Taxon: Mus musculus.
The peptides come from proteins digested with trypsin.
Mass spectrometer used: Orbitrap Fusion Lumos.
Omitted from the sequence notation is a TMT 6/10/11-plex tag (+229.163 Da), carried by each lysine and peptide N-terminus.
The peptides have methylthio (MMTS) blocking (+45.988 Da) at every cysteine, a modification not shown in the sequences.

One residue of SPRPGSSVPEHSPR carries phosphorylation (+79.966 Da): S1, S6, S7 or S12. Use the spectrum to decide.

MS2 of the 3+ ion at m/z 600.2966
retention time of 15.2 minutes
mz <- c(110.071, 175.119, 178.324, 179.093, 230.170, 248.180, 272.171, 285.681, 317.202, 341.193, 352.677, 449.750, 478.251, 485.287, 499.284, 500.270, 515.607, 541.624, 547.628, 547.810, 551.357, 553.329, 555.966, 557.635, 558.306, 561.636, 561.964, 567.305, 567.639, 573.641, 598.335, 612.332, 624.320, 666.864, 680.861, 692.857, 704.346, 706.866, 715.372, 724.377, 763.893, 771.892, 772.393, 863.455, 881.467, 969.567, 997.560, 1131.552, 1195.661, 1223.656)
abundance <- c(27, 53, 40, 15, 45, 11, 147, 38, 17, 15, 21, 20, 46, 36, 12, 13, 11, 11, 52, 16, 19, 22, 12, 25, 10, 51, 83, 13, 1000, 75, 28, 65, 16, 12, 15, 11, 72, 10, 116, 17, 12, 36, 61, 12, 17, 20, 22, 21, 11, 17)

The modification resides on S12; written in full, SPRPGSSVPEHS(+79.97)PR. S12 fits b7++ at 449.750, b10++ at 612.332 and b8 at 997.560; the alternative, S7, fails to. It is S12, and not S6, that fits b7++ at 449.750, b10++ at 612.332 and b8 at 997.560. Evidence: b3++ at 285.681, b10++ at 612.332 and b8 at 997.560. Fits S12. Does not fit S1.

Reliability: very high, 99%
Peak identities:
y1 +R: 175.12
y2 +P: 272.17
b1 +S: 317.20
b3++ +PR: 285.68
b7++: 449.75
b8 +V: 997.56
b8++: 499.28
b9++ +P: 547.81
b10 +E: 1223.66
b10++: 612.33
b11++ +H: 680.86
y3-H3PO4: 341.19
y4-H3PO4: 478.25
y6-H3PO4: 704.35
y6-H3PO4++: 352.68
y11-H3PO4: 1131.55
y13-H3PO4++: 692.86
b3-NH3: 553.33
b7-NH3: 881.47
b12-H3PO4++: 715.37
b13-H3PO4++: 763.89
a8: 969.57
a10: 1195.66
prec-H3PO4+++: 567.64
Imm-H: 110.07
cleaved tag: 230.17